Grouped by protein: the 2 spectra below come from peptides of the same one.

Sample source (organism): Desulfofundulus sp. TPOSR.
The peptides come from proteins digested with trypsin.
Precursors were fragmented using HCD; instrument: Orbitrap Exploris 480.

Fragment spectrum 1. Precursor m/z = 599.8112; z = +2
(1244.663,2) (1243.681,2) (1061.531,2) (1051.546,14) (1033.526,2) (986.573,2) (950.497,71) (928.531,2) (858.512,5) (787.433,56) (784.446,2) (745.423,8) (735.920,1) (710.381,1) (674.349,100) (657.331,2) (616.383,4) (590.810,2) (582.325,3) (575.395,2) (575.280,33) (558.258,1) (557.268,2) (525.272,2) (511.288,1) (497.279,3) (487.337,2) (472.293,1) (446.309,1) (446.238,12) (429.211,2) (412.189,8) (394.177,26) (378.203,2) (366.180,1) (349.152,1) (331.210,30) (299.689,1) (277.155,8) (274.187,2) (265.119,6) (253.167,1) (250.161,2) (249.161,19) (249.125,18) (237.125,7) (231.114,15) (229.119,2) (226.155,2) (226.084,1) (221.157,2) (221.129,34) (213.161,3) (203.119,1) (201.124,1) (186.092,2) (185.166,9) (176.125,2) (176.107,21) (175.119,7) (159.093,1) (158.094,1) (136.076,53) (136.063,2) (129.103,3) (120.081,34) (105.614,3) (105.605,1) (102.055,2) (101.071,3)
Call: FTYIVEDGVR
Reliability: very strong
Next best: nothing close
Peaks accounted for: 175.12 (y(1)) | 274.19 (y(2)) | 331.21 (y(3)) | 446.24 (y(4)) | 575.28 (y(5)) | 674.35 (y(6)) | 787.43 (y(7)) | 950.50 (y(8)) | 1051.55 (y(9)) | 249.13 (b(2)) | 412.19 (b(3)) | 525.27 (b(4)) | 158.09 (y(1)-NH3) | 429.21 (y(4)-NH3) | 557.27 (y(5)-H2O) | 558.26 (y(5)-NH3) | 1033.53 (y(9)-H2O) | 231.11 (b(2)-H2O) | 394.18 (b(3)-H2O) | 221.13 (a(2)) | 497.28 (a(4)) | 590.81 (parent-H2O 2+) | 185.17 (IV-CO internal) | 201.12 (VE-CO internal) | 213.16 (IV internal) | 229.12 (VE internal) | 237.13 (TY-CO internal) | 249.16 (YI-CO internal) | 265.12 (TY internal) | 277.16 (YI internal) | 378.20 (TYI internal) | 102.06 (imm(E)) | 120.08 (imm(F)) | 136.08 (imm(Y))

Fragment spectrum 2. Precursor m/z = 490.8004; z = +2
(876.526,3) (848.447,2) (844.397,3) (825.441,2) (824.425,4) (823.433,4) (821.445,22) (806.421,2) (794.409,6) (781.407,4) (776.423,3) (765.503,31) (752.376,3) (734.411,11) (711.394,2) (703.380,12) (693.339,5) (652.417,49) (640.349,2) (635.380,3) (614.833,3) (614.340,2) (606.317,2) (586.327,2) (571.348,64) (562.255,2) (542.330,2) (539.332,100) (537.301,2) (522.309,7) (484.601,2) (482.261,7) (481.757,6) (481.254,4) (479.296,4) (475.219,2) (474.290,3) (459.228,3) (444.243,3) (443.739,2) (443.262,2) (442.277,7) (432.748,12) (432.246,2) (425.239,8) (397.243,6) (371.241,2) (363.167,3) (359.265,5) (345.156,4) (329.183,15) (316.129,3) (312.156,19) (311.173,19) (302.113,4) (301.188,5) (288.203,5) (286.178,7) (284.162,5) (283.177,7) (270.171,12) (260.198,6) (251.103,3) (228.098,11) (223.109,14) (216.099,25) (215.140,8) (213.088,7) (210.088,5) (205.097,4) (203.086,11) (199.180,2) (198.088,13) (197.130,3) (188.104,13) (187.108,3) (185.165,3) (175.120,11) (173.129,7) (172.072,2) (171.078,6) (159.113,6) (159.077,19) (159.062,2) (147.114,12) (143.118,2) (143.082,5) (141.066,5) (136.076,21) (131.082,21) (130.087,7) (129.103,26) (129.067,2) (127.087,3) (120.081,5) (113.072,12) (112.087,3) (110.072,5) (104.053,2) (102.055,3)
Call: NTIIPPVAR
Reliability: very strong
Next best: nothing close
Peaks accounted for: 175.12 (y(1)) | 442.28 (y(4)) | 539.33 (y(5)) | 270.17 (y(5) 2+) | 652.42 (y(6)) | 765.50 (y(7)) | 216.10 (b(2)) | 329.18 (b(3)) | 522.31 (y(5)-NH3) | 198.09 (b(2)-H2O) | 311.17 (b(3)-H2O) | 312.16 (b(3)-NH3) | 425.24 (b(4)-NH3) | 188.10 (a(2)) | 301.19 (a(3)) | 112.09 (imm(R-NH3))

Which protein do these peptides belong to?
phosphoenolpyruvate carboxykinase (ATP) (SAMN02745219_01648, A0A1M6G6F9, Desulfofundulus thermosubterraneus).

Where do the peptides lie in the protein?
FTYIVEDGVR (51-60), NTIIPPVAR (338-346).

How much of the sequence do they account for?
19 of 513 amino acid residues (4%).